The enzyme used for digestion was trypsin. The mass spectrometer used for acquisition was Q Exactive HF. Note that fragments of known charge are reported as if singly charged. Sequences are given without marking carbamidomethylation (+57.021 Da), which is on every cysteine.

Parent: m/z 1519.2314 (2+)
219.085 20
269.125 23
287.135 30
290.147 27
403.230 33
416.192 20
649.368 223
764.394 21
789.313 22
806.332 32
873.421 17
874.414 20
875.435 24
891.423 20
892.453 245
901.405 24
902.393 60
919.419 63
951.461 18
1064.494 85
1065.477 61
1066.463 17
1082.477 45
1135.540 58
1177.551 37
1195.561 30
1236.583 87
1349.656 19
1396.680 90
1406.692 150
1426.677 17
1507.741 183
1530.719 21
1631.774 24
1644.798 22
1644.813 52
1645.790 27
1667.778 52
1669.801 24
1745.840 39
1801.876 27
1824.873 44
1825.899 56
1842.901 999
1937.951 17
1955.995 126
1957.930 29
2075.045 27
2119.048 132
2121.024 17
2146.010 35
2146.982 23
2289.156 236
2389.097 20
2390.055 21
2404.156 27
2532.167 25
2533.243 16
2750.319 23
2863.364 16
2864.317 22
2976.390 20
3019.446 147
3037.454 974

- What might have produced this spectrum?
  ANTFAEDGLYLPTHTGLTAGDQDFVIDR (prob. 0.99)

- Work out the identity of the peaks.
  {"y2": 290.15, "y3": 403.23, "y5": 649.37, "y6": 764.39, "y7": 892.45, "y9": 1064.49, "y10": 1135.54, "y11": 1236.58, "y12": 1349.66, "y13": 1406.69, "y14": 1507.74, "y15": 1644.80, "y16": 1745.84, "y16++": 873.42, "y17": 1842.90, "y18": 1956.00, "y19": 2119.05, "y21": 2289.16, "y22": 2404.16, "y23": 2533.24, "y26++": 1426.68, "b3": 287.14, "b8": 806.33, "b9": 919.42, "b10": 1082.48, "b11": 1195.56, "b14": 1530.72, "b15": 1631.77, "b17": 1801.88, "b21": 2146.01, "b23": 2389.10, "b27": 2863.36, "y7-NH3": 875.44, "y17-H2O": 1824.87, "y18-H2O": 1937.95, "b3-H2O": 269.13, "b4-H2O": 416.19, "b8-NH3": 789.31, "b9-H2O": 901.41, "b9-NH3": 902.39, "b11-H2O": 1177.55, "a9": 891.42, "prec": 3037.45, "y15 13C": 1645.79}

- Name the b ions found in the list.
  b3, b8, b9, b10, b11, b14, b15, b17, b21, b23 and b27.

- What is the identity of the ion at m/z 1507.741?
  The peak at m/z 1507.741 is assigned to y14, which represents the last 14 residues (TGLTAGDQDFVIDR), charge 1+.

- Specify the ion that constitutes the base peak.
  Peak m/z 1842.901 -> y17: the last 17 residues (PTHTGLTAGDQDFVIDR), charge 1+.

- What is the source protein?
  dTDP-3-amino-3,6-dideoxy-alpha-D-galactopyranose transaminase (fdtB1, A0ABY3YU53), residues 317 to 344.